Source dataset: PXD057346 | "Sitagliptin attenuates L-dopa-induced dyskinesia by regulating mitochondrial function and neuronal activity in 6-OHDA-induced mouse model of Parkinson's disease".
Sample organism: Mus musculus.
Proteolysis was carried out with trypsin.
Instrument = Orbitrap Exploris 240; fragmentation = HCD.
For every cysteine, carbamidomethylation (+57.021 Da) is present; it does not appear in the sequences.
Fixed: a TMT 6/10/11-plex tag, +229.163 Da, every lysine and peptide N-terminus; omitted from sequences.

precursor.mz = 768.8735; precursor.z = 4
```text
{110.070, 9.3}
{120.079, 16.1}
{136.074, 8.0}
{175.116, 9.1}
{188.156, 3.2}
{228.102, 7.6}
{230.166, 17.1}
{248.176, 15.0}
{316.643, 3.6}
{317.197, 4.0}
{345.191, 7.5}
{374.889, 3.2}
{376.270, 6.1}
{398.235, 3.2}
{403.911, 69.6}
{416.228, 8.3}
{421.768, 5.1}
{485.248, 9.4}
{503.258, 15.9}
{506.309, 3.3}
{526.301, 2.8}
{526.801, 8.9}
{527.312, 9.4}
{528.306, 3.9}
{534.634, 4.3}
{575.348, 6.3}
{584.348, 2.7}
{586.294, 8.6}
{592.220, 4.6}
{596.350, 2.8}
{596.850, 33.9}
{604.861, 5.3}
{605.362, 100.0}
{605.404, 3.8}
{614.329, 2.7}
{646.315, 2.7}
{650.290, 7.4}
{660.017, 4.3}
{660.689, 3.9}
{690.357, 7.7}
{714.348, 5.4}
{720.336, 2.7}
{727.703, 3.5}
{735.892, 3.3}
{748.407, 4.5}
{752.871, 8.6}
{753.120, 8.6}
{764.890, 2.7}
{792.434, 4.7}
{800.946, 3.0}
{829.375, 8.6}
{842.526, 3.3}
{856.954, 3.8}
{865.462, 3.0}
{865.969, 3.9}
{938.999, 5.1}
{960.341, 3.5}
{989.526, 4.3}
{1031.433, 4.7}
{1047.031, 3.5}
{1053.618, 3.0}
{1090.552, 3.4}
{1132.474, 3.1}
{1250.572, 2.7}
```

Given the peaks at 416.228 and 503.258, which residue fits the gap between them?
The residue matching the gap of 87.030 is serine (S), residue mass 87.032.

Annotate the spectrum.
175.116 y(1), 842.526 y(5), 421.768 y(5)^2, 605.362 y(8)^2, 403.911 y(8)^3, 800.946 y(11)^2, 865.462 y(12)^2, 938.999 y(13)^2, 989.526 y(14)^2, 660.017 y(14)^3, 1047.031 y(15)^2, 1090.552 y(16)^2, 345.191 b(1), 416.228 b(2), 503.258 b(3), 650.290 b(4), 596.850 y(8)-NH3^2, 735.892 y(10)-NH3^2, 792.434 y(11)-NH3^2, 856.954 y(12)-NH3^2, 485.248 b(3)-H2O, 586.294 b(4)-CH4SO, 714.348 b(5)-CH4SO, 829.375 b(6)-CH4SO, 1031.433 b(8)-CH4SO, 1132.474 b(9)-CH4SO, 317.197 a(1), 752.871 p-CH4SO^4, 120.079 imm F, 136.074 imm Y, 230.166 tag ion, 753.120 p-CH4SO^4 M+1, 865.969 y(12)^2 M+1

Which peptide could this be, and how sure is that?
DASM(+15.99)QDSDTFEIYDPRNPVNKR (98%)

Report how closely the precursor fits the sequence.
Using the theoretical m/z of 768.8829, one obtains an error of -12.2 ppm.

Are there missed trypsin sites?
Yes; the enzyme missed 2, after R16 and K21.